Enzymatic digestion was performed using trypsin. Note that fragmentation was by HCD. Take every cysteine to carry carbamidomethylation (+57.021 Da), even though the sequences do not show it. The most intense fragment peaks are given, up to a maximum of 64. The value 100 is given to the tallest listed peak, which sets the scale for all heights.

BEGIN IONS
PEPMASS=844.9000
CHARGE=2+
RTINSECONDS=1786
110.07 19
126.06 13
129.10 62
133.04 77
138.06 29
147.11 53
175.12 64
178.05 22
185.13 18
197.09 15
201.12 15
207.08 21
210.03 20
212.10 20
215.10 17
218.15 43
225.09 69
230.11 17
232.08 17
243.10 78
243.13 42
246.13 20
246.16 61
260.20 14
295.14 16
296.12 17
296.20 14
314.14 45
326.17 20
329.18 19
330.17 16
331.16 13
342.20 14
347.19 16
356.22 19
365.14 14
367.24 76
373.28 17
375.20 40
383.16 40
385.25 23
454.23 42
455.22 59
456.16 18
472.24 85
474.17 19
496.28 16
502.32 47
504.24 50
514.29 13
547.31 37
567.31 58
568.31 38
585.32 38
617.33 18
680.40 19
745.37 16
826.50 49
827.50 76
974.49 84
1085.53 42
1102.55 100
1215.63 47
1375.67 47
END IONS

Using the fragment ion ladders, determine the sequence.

The precursor m/z of 844.9000 at charge 2+ translates to a neutral mass of 1687.785 Da.

y-ion series, C-terminus onward, starting at 19.018 (water plus a proton):
y1 175.12: +156.10 = R
y2 246.16: +71.04 = A
y3 375.20: +129.04 = E
y4 504.24: +129.04 = E
y5 617.33: +113.09 = L/I
y(n) 974.49: +357.16 = a gap, not read here
y(n) 1102.55: +128.06 = Q
y(n) 1215.63: +113.08 = L/I
y(n) 1375.67: +160.04 = C(+57.02)
From the final y ion to the full peptide (MH+): 313.12 = a gap, not read here

We read the b series from the N-terminus, starting from a proton (1.007):
b2 243.10: +242.09 = maybe N + Q; order not shown
b3 314.14: +71.04 = A
b4 474.17: +160.03 = C(+57.02)

These steps get as far as [gap 242.09]ACLQ[gap 357.16]LEEAR, leaving the gaps open. Leu and Ile weigh the same, so both are written L.

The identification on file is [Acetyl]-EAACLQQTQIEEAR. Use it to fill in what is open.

[Acetyl]-EA weighs 242.090, for the gap of 242.09.
QTQ weighs 357.165, for the gap of 357.16.
The peptide's calculated mass is 1687.784 Da.

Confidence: 0.99
Marked peaks: Imm-C(cam) at 133.04; y1 at 175.12; a2 at 215.10; b2-H2O at 225.09; b2 at 243.10; y2 at 246.16; b3-H2O at 296.12; b3 at 314.14; y3 at 375.20; b4-H2O at 456.16; TQIE internal at 472.24; b4 at 474.17; y4 at 504.24; y5 at 617.33; y8 at 974.49; y9-NH3 at 1085.53; y9 at 1102.55; y10 at 1215.63; y11 at 1375.67